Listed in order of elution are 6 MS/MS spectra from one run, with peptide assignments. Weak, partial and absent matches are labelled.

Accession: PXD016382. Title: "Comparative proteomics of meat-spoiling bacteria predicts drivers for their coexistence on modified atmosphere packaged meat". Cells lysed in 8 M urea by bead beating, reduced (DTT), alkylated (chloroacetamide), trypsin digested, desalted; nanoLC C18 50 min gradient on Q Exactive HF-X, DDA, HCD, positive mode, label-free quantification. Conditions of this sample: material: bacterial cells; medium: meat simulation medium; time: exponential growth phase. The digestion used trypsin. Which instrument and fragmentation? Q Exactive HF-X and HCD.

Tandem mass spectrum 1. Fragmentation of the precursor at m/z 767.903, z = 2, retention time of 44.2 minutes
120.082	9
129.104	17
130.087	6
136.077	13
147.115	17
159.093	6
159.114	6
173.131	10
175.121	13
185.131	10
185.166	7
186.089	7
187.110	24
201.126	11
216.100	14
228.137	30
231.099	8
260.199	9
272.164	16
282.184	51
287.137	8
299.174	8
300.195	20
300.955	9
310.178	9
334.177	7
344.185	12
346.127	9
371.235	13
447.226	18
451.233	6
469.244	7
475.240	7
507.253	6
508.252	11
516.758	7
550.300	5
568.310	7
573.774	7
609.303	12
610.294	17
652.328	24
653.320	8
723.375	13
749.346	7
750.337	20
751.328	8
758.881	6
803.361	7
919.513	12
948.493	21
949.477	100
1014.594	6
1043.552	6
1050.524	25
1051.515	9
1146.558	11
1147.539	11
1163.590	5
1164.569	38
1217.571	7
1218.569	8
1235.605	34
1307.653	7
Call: VSIANTPELYNAN[+0.9840]K
Confidence: 0.70
Alternative assignments: VSIANTPELYN[+0.9840]ANK [0.25]
Positional isomers that this scan does not fully resolve.
Matched peaks (best match): 147.115 is y1 | 447.226 is y4 | 610.294 is y5 | 723.375 is y6 | 949.477 is y8 | 475.240 is y8 2+ | 1050.524 is y9 | 1164.569 is y10 | 1235.605 is y11 | 187.110 is b2 | 300.195 is b3 | 371.235 is b4 | 129.104 is y1-H2O | 130.087 is y1-NH3 | 516.758 is y9-H2O 2+ | 1146.558 is y10-H2O | 1147.539 is y10-NH3 | 1218.569 is y11-NH3 | 609.303 is y11-H2O 2+ | 282.184 is b3-H2O | 159.114 is a2 | 173.131 is internal SI-CO | 185.131 is internal IA | 186.089 is internal AN | 201.126 is internal SI | 216.100 is internal NT | 272.164 is internal SIA | 287.137 is internal ANT | 299.174 is internal IAN | 136.077 is immonium Y

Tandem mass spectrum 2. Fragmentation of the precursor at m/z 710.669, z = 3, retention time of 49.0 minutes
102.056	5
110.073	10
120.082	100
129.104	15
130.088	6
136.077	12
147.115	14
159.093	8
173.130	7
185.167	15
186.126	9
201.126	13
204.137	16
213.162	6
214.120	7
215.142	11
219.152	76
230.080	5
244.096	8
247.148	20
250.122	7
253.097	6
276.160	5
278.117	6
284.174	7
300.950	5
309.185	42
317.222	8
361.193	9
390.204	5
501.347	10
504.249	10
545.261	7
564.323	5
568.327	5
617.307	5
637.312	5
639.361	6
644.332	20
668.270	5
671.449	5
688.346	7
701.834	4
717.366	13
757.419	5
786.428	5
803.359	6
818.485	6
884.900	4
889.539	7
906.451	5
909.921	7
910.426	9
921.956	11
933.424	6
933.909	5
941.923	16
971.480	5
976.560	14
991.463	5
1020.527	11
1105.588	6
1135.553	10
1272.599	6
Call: FVNYWM[+15.9949]HN[+0.9840]GFVNVNNEK with an M+1 precursor
Confidence: 0.90
Matched peaks: 147.115 is y1 | 276.160 is y2 | 390.204 is y3 | 504.249 is y4 | 717.366 is y6 | 1020.527 is y9 | 1135.553 is y10 | 884.900 is y14 2+ | 941.923 is y15 2+ | 991.463 is y16 2+ | 247.148 is b2 | 361.193 is b3 | 129.104 is y1-H2O | 130.088 is y1-NH3 | 909.921 is y15-CH4SO 2+ | 219.152 is a2 | 186.126 is internal VN-CO | 214.120 is internal VN | 244.096 is internal NE | 250.122 is internal NY-CO | 253.097 is internal HN[+0.9840] | 278.117 is internal NY | 102.056 is immonium E | 110.073 is immonium H | 120.082 is immonium F | 136.077 is immonium Y | 159.093 is immonium W | 910.426 is y15-CH4SO 2+ isotope

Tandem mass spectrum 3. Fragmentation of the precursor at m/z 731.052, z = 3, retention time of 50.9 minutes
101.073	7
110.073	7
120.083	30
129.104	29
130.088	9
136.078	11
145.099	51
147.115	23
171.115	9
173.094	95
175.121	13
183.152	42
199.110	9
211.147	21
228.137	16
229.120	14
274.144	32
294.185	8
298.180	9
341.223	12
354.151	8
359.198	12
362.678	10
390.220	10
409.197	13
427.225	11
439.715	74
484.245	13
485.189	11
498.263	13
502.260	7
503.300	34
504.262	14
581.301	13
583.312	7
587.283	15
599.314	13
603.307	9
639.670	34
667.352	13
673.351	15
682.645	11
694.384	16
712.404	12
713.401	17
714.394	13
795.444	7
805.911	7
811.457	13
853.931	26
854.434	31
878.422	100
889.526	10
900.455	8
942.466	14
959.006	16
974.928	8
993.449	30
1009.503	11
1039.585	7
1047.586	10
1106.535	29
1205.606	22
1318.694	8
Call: TATPISEATIVLDPGHGGNPDK with an M+1 precursor
Confidence: 0.99
Matched peaks: 147.115 is y1 | 359.198 is y3 | 587.283 is y6 | 362.678 is y7 2+ | 878.422 is y9 | 439.715 is y9 2+ | 993.449 is y10 | 1106.535 is y11 | 1205.606 is y12 | 603.307 is y12 2+ | 1318.694 is y13 | 853.931 is y17 2+ | 959.006 is y19 2+ | 639.670 is y19 3+ | 673.351 is y20 3+ | 173.094 is b2 | 274.144 is b3 | 129.104 is y1-H2O | 130.088 is y1-NH3 | 854.434 is b9-H2O | 145.099 is a2 | 171.115 is internal TP-CO | 183.152 is internal PI-CO | 199.110 is internal TP | 211.147 is internal PI | 229.120 is internal LD | 298.180 is internal PIS | 427.225 is internal PISE | 498.263 is internal PISEA | 599.314 is internal PISEAT | 110.073 is immonium H

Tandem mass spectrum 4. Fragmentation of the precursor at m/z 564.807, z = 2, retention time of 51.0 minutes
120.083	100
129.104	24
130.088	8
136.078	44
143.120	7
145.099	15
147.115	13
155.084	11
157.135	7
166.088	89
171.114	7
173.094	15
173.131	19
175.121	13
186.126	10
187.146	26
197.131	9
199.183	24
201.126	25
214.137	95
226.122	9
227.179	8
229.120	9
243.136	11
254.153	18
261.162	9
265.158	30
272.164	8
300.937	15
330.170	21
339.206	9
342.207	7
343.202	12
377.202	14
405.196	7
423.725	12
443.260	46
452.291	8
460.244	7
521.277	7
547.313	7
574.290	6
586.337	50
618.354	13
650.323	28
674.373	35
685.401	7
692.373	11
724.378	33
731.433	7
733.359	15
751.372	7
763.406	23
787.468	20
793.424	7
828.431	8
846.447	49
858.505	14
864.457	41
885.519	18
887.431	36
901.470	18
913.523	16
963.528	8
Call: ATGKYEITVF
Confidence: 0.99
Protein: D-alanine--D-alanine ligase (ddl, A0A9Q3SWR8)
Matched peaks: 166.088 is y1 | 265.158 is y2 | 173.094 is b2 | 521.277 is b5 | 650.323 is b6 | 763.406 is b7 | 864.457 is b8 | 963.528 is b9 | 155.084 is b2-H2O | 846.447 is b8-H2O | 423.725 is b8-H2O 2+ | 145.099 is a2 | 120.083 is immonium F | 136.078 is immonium Y

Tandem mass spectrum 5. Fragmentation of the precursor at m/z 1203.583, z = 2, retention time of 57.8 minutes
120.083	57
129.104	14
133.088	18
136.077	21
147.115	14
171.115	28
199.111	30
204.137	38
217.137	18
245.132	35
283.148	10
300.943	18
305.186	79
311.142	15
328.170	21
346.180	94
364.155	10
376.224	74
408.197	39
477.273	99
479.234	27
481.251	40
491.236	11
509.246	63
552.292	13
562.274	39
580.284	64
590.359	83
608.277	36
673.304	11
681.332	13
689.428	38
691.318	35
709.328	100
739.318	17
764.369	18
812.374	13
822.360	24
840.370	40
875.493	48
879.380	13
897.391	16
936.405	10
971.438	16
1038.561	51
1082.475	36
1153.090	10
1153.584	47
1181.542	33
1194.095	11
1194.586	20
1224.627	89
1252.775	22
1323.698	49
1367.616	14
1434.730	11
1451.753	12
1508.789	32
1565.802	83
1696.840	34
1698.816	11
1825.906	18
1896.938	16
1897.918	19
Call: TPFYAEMGGQVADYGEVLTATGK with an M+1 precursor
Confidence: 0.99
Protein: Alanine--tRNA ligase (alaS, A0ABP2B520)
Matched peaks: 147.115 is y1 | 204.137 is y2 | 305.186 is y3 | 376.224 is y4 | 477.273 is y5 | 590.359 is y6 | 689.428 is y7 | 875.493 is y9 | 1038.561 is y10 | 1153.584 is y11 | 1224.627 is y12 | 1323.698 is y13 | 1451.753 is y14 | 1508.789 is y15 | 1565.802 is y16 | 1696.840 is y17 | 1896.938 is y19 | 199.111 is b2 | 346.180 is b3 | 509.246 is b4 | 580.284 is b5 | 709.328 is b6 | 840.370 is b7 | 897.391 is b8 | 1082.475 is b10 | 1181.542 is b11 | 1367.616 is b13 | 129.104 is y1-H2O | 1434.730 is y14-NH3 | 328.170 is b3-H2O | 491.236 is b4-H2O | 562.274 is b5-H2O | 691.318 is b6-H2O | 822.360 is b7-H2O | 879.380 is b8-H2O | 936.405 is b9-H2O | 171.115 is a2 | 481.251 is a4 | 552.292 is a5 | 681.332 is a6 | 812.374 is a7 | 217.137 is internal PF-CO | 245.132 is internal PF | 283.148 is internal FY-CO | 311.142 is internal FY | 364.155 is internal YAE | 408.197 is internal PFY | 479.234 is internal PFYA | 608.277 is internal PFYAE | 739.318 is internal PFYAEM | 120.083 is immonium F | 136.077 is immonium Y

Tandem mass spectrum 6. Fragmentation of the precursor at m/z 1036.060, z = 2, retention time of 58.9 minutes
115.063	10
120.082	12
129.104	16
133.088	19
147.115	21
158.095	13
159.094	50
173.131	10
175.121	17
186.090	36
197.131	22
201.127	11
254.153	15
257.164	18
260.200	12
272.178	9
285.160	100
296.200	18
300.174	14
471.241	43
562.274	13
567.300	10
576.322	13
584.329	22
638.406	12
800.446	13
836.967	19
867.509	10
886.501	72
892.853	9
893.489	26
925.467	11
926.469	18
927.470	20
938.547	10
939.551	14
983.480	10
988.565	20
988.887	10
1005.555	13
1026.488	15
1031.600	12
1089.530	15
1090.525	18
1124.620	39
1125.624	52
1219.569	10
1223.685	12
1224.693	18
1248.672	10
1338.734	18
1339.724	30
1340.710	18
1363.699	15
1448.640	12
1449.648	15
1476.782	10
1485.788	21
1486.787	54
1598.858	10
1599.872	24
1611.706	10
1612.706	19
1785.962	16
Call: NAVWLFDVGEATQHQILK with an M+2 precursor
Confidence: 0.99
Matched peaks: 147.115 is y1 | 260.200 is y2 | 638.406 is y5 | 867.509 is y7 | 938.547 is y8 | 1124.620 is y10 | 1223.685 is y11 | 1485.788 is y13 | 186.090 is b2 | 285.160 is b3 | 471.241 is b4 | 584.329 is b5 | 129.104 is y1-H2O | 567.300 is b5-NH3 | 158.095 is a2 | 257.164 is a3 | 562.274 is internal WLFD | 120.082 is immonium F | 159.094 is immonium W | 939.551 is y8 isotope | 1125.624 is y10 isotope | 1224.693 is y11 isotope | 1486.787 is y13 isotope